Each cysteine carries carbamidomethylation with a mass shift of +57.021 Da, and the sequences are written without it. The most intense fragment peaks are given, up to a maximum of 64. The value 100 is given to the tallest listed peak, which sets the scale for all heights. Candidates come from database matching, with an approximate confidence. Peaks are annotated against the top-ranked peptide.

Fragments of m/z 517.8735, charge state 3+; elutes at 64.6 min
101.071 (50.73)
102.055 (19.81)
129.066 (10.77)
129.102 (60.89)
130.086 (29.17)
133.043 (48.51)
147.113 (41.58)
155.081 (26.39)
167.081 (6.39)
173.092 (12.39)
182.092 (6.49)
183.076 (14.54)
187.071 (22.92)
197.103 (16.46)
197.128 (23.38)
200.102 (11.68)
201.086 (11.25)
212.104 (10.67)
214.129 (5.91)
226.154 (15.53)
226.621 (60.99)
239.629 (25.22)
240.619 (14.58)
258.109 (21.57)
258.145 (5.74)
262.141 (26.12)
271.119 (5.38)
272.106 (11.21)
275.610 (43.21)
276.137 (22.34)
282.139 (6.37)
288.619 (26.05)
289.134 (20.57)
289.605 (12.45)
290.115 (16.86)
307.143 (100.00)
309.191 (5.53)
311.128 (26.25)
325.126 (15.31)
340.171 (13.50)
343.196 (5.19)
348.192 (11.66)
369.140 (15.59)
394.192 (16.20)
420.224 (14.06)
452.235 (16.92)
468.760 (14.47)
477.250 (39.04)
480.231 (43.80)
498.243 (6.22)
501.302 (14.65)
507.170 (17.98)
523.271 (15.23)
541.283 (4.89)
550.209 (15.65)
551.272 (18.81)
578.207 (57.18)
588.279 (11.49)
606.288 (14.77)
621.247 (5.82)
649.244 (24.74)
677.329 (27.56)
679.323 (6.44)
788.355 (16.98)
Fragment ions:
y1+ 147.113
y2+ 307.143
y3+ 420.224
y4+ 477.250
y5+ 606.288
y6+ 677.329
b2+ 214.129
y1-H2O+ 129.102
y1-NH3+ 130.086
y2-H2O+ 289.134
y2-NH3+ 290.115
y5-H2O+ 588.279
y7-NH3+ 788.355
y7-H2O++ 394.192
b2-NH3+ 197.103
b4-H3PO4+ 340.171
b5-H3PO4+ 507.170
b6-H3PO4+ 578.207
b6-H3PO4++ 289.605
b7-H3PO4+ 649.244
b7-H3PO4++ 325.126
int. AEG 258.109
imm(Q) 101.071
imm(E) 102.055
imm(C(cam)) 133.043
Best hit: GRS(ph)GS(ph)AAQAEGLCK (confidence 0.99)
Modified residues: phosphorylation on S3 and phosphorylation on S5; Calculated mass: 1550.5950 Da; Matched intensity: 52%; Backbone bonds with an ion: 7 of 13; Species: Homo sapiens; Precursor neutral mass: 1550.599 Da

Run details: The origin of the sample is Homo sapiens. Experimental condition: health: multiple myeloma; strain: MM.1S; extract: phosphopeptide enrichment (Fe3+-IMAC). Digestion: trypsin. For these measurements the instrument was Q Exactive Plus and fragmentation was done by HCD.